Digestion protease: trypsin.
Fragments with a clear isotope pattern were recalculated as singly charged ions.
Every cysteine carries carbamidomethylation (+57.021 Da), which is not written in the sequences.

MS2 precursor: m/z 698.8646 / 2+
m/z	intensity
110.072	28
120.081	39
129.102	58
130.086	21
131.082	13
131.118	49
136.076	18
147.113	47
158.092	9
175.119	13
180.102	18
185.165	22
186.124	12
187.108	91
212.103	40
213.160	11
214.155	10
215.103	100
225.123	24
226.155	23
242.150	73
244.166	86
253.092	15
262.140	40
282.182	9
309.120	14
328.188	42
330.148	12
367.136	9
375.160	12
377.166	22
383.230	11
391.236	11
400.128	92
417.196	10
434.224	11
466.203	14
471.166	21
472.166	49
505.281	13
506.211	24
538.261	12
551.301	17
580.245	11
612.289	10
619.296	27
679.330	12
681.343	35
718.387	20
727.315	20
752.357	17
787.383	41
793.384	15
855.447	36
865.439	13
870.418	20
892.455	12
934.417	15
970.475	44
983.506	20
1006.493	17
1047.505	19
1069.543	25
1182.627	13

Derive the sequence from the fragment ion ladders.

A neutral mass of 1395.715 Da follows from the precursor at m/z 698.8646 with charge 2+.

Take water plus a proton (19.018) as the start and read the y series from the C-terminus:
y1 147.113: +128.095 = K
y2 244.166: +97.053 = P
y3 391.236: +147.070 = F
y4 505.281: +114.045 = N
y6 718.387: +213.106 = a mass that would fit G + R, or N + V
y7 855.447: +137.060 = H
y8 970.475: +115.028 = D
y9 1069.543: +99.068 = V
y10 1182.627: +113.084 = L/I
Delta mass, final y ion to intact peptide (MH+): 214.09 = a mass that would fit D + V

Reading from the N-terminal end, the b series starts at a proton (1.007):
b2 215.103: +214.096 = a mass that would fit D + V
b3 328.188: +113.085 = L/I
b(n) 793.384: +465.196 = unidentified residues
b(n) 892.455: +99.071 = V
b(n) 1006.493: +114.038 = N
Beyond the last b ion, up to the whole peptide (MH+, less water): 372.22 = unidentified residues

b 793.384 plus y 718.387 differs from the neutral mass plus two protons by 114.04 = N

These steps get as far as {214.096}LVDHNVNFPK, leaving the gaps open. L is written for L/I.

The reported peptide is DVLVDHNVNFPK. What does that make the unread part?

Gap 214.096 -> DV (214.095)
The peptide's calculated mass is 1395.715 Da.

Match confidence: almost certain, 99%
Fragment assignments:
imm(H) 110.07
imm(F) 120.08
y1-H2O 129.10
y1-NH3 130.09
y1 147.11
a2 187.11
b2 215.10
y2-H2O 226.16
y2 244.17
b3 328.19
int DHN 367.14
y3 391.24
int VDHN 466.20
y4 505.28
y6 718.39
b7 793.38
y7 855.45
b8 892.46
y8 970.48
b9 1006.49
y9 1069.54
y10 1182.63